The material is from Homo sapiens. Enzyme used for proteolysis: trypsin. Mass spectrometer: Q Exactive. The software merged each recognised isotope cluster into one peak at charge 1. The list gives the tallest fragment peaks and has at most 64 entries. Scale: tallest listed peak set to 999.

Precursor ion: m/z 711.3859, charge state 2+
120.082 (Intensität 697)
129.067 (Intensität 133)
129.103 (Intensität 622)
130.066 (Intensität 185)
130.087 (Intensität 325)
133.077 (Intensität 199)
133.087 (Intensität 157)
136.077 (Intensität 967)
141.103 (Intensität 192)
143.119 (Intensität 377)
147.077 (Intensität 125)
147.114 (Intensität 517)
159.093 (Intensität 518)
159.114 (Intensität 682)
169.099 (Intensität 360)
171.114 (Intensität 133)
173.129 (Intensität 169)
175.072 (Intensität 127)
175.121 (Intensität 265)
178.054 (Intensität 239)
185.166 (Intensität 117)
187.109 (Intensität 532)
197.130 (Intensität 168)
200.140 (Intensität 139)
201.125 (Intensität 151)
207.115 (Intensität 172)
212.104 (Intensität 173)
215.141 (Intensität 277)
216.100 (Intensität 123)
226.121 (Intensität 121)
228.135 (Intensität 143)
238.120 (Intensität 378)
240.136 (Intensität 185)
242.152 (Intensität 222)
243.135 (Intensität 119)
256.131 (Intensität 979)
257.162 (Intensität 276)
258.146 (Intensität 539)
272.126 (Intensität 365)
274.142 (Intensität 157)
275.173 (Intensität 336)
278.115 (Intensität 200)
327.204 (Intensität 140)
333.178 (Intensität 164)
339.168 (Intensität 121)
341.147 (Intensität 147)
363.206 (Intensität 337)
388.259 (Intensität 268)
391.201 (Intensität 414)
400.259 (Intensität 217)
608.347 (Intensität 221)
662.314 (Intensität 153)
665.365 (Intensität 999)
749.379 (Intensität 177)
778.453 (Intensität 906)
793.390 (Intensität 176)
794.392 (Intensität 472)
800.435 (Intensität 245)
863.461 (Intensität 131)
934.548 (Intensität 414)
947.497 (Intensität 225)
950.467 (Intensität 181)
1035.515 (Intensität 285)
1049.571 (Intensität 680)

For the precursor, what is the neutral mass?
With 1.00728 as the proton mass, (m/z − 1.00728) × 2 = 1420.757 Da.

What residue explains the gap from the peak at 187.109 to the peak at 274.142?
That is a gap of 87.033, so it matches serine (S) (residue mass 87.032).

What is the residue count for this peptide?
It has 14 residues.

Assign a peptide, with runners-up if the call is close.
* VSSVDGVLGGYIQK | 99%

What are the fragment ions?
129.103 → y1-H2O
130.087 → y1-NH3
136.077 → Y immonium
143.119 → internal LG-CO
147.077 → internal SS-CO
147.114 → y1
159.114 → a2
169.099 → b2-H2O
171.114 → internal LG
175.072 → internal SS
187.109 → b2
228.135 → internal LGG
242.152 → internal IQ
256.131 → b3-H2O
257.162 → y2-H2O
258.146 → y2-NH3
272.126 → internal VDG
274.142 → b3
275.173 → y2
278.115 → internal GGY
327.204 → internal GVLG
388.259 → y3
391.201 → internal LGGY
608.347 → y5
665.365 → y6
778.453 → y7
934.548 → y9
1049.571 → y10

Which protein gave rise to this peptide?
Retinoblastoma-associated protein (RB1, P06400), residues 81 to 94.